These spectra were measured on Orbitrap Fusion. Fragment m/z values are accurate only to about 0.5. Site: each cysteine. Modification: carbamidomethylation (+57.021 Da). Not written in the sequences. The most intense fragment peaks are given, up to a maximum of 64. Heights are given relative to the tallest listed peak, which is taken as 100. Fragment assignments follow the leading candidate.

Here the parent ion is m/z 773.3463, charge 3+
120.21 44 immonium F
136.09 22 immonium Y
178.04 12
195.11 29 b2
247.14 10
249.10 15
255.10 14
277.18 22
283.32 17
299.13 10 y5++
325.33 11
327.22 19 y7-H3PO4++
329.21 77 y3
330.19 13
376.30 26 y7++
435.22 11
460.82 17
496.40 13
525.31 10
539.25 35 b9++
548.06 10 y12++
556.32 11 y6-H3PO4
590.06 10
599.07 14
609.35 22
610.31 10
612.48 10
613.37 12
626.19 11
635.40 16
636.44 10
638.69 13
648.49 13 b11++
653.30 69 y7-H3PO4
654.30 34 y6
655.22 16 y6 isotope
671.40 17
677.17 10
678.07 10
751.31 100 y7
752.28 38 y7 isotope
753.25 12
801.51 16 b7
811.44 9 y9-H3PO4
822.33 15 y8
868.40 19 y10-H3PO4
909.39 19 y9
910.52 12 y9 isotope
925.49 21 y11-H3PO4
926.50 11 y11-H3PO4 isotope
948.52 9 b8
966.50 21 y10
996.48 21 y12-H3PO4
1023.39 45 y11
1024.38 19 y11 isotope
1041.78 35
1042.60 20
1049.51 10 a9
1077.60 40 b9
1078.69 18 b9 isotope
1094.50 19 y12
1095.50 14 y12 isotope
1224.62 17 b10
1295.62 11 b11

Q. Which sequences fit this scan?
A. GHKISDYFEFAGGSAPGTS[+79.9663]PGR (probable, 95%)

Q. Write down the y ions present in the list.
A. y3, y5, y6, y7, y8, y9, y10, y11 and y12.

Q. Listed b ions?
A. b2, b7, b8, b9, b10 and b11.

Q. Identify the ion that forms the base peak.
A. The ion y7 gives the peak at m/z 751.31; it corresponds to the last 7 residues (PGTSPGR), charge 1+.

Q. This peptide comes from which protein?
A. Serine/threonine-protein kinase tousled-like 2 (TLK2, Q86UE8), residues 81 to 102.